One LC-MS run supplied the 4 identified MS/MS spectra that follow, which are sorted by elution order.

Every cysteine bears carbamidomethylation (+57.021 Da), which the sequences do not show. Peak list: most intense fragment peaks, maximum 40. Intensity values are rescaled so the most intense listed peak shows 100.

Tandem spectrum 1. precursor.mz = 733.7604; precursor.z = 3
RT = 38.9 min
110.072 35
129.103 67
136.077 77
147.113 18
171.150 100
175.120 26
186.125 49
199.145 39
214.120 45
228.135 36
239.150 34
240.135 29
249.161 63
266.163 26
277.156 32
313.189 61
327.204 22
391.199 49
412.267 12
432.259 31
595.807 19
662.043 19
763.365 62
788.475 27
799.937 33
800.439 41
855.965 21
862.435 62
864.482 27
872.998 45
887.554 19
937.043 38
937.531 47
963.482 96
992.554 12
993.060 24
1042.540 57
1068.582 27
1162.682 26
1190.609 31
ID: VVQKGLQFHFQVFKTHKK (confidence 0.90)
PTMs: none
Chemical formula: C105H163N29O23
Error: +5.3 ppm
Explained intensity: 32%
Assignments: 171.150: a2 | 129.103: y1-H2O | 872.998: y14++ | 199.145: b2 | 937.043: y15++ | 110.072: H immonium | 788.475: y6 | 864.482: y14-NH3++ | 1162.682: y9 | 993.060: y16-NH3++ isotope | 327.204: b3 | 887.554: y7 | 147.113: y1 | 992.554: y16-NH3++ | 412.267: y3
Looks chimeric with: YLNLTVSEDKER/2 at m/z 733.88, with 175.120: y1 | 277.156: b2 | 391.199: b3 | 432.259: y3 | 763.365: y6 | 862.435: y7 | 963.482: y8 | 1190.609: y10

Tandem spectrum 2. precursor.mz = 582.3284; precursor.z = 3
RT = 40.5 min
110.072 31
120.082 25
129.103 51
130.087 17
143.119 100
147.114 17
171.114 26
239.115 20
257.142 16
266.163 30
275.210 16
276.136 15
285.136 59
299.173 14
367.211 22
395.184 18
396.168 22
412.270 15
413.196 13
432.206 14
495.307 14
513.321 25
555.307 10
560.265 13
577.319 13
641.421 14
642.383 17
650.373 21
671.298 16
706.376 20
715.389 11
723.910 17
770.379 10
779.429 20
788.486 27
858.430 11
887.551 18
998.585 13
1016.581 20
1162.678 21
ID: GLQFHFQVFKTHKK (confidence 0.99)
PTMs: none
Chemical formula: C84H125N23O18
Error: +3.5 ppm
Explained intensity: 83%
Assignments: 143.119: a2 | 285.136: internal-FH | 129.103: y1-H2O | 110.072: H immonium | 266.163: internal-HK | 788.486: y6 | 171.114: b2 | 513.321: y4 | 120.082: F immonium | 367.211: internal-KTH | 650.373: y10++ | 1162.678: y9 | 779.429: y12-NH3++ | 239.115: internal-TH | 887.551: y7 | 147.114: y1 | 723.910: y11++ | 130.087: y1-NH3 | 257.142: internal-FH-CO | 275.210: y2 | 276.136: internal-QF | 412.270: y3 | 495.307: y4-H2O | 299.173: b3 | 432.206: internal-FHF | 641.421: y5 | 413.196: internal-QFH | 998.585: y8-NH3 | 560.265: internal-QFHF | 858.430: b7 | 715.389: y11-NH3++

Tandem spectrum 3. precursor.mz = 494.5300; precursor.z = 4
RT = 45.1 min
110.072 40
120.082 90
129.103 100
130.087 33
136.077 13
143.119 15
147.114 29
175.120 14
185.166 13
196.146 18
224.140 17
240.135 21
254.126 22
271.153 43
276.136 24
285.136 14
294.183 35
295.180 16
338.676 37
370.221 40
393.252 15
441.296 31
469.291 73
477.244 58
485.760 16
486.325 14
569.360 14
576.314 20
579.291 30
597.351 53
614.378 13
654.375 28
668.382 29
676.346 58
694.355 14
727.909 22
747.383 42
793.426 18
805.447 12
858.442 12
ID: NRVVQKGLQFHFQVFK (confidence 0.90)
PTMs: none
Chemical formula: C93H143N27O21
Error: -2.2 ppm
Explained intensity: 62%
Assignments: 129.103: y1-H2O | 120.082: F immonium | 469.291: b4 | 597.351: b5 | 271.153: b2 | 110.072: H immonium | 370.221: b3 | 294.183: y2 | 130.087: y1-NH3 | 441.296: a4 | 668.382: y5 | 147.114: y1 | 654.375: b11++ | 276.136: internal-QF | 254.126: b2-NH3 | 727.909: b12++ | 393.252: y3 | 285.136: internal-FH | 569.360: a5 | 805.447: y6

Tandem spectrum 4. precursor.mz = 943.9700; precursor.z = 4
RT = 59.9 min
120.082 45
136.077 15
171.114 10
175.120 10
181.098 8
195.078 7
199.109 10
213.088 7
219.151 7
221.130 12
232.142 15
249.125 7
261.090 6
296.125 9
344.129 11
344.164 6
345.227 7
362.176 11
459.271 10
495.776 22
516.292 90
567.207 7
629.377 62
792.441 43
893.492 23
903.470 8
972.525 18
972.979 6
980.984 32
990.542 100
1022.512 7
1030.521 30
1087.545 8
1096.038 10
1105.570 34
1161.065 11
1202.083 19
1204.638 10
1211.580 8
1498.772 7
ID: SDSNYIIAIREHVYNGQVMETFVDPTYIGNIGR with an M+1 precursor (confidence 0.90)
PTMs: none
Chemical formula: C167H255N45O53S
Explained intensity: 89%
Assignments: 990.542: y9 | 516.292: y5 | 629.377: y6 | 120.082: F immonium | 792.441: y7 | 1105.570: y10 | 980.984: b17++ | 1030.521: b18++ | 893.492: y8 | 495.776: y9++ | 1202.083: b21-H2O++ | 972.525: y9-H2O | 136.077: Y immonium | 232.142: y2 | 221.130: internal-TF-CO | 362.176: internal-FVD | 1096.038: b19++ | 1204.638: y11 | 459.271: y4 | 171.114: internal-IG | 175.120: y1 | 199.109: internal-PT | 181.098: internal-PT-H2O | 249.125: internal-TF | 567.207: b5 | 1498.772: b13 | 213.088: internal-DP | 345.227: y3 | 261.090: internal-ME

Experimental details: Species of origin: Homo sapiens. Proteins were digested with trypsin. How were the ions fragmented? By HCD.